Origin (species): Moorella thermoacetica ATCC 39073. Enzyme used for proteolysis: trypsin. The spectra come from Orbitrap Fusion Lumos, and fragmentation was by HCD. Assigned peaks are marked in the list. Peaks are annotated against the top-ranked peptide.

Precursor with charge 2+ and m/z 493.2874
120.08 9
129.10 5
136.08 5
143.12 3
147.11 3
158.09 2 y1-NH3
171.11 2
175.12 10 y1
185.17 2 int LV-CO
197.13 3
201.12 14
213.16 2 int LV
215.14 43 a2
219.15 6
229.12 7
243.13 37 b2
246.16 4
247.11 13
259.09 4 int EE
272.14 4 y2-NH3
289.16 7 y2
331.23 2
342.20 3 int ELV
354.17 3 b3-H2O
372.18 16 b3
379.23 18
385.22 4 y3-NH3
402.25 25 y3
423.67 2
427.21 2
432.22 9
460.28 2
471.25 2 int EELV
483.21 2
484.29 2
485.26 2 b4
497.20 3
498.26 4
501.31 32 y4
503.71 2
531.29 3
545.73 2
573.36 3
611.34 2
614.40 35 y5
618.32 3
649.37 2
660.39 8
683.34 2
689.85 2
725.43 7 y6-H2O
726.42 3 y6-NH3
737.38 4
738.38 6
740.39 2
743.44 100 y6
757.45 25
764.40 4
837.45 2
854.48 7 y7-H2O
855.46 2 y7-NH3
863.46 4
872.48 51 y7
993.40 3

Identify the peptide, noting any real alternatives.
1) IEELVLNR | 99%